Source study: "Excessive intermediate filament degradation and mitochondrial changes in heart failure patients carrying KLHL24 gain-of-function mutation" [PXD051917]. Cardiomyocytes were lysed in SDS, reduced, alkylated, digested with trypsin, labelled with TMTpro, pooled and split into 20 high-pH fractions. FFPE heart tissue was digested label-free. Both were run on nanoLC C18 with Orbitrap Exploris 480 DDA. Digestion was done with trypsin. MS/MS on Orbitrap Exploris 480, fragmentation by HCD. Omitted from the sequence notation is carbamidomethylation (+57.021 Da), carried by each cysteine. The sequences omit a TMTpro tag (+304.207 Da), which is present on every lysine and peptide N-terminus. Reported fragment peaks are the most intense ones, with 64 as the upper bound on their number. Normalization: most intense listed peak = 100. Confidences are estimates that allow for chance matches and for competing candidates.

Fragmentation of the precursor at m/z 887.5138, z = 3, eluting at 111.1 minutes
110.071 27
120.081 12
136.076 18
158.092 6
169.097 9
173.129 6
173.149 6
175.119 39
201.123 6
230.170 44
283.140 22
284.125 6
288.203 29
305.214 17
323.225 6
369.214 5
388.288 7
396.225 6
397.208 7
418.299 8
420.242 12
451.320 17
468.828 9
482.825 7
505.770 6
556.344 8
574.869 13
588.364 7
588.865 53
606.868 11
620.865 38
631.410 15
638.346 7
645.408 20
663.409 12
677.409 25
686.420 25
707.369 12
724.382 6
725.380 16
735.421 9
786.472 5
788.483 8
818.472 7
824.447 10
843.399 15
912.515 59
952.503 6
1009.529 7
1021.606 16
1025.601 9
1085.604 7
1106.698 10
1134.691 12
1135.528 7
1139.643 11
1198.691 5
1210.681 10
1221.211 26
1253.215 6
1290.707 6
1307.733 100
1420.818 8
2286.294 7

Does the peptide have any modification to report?
Yes. What should be reported: oxidation on M5.

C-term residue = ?
R (arginine).

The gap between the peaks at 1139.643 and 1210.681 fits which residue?
Subtraction gives 71.038, which matches the residue mass of alanine (A) (71.037).

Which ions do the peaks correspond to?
[(175.119, "y1 +R"), (288.203, "y2 +I"), (686.420, "y6"), (912.515, "y8 +PE"), (1025.601, "y9 +L"), (1139.643, "y10 +N"), (1210.681, "y11 +A"), (1307.733, "y12 +P"), (1420.818, "y13 +I"), (482.825, "b4²⁺"), (556.344, "b5²⁺ +M(ox)"), (620.865, "b6²⁺ +E"), (677.409, "b7²⁺ +I"), (818.472, "b10²⁺ +PAN"), (158.092, "y1-NH3"), (1290.707, "y12-NH3"), (283.140, "PAN internal"), (284.125, "PEG internal"), (396.225, "IPAN internal"), (397.208, "LPEG internal"), (305.214, "whole tag")]

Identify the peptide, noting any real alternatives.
{"GKGLM(ox)EIPANLPEGIVEIR": 0.99}

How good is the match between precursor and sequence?
Theoretical m/z 887.5149; mass error -1.2 ppm.

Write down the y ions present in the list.
y1, y2, y6, y8, y9, y10, y11, y12 and y13.

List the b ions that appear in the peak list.
b4, b5, b6, b7 and b10.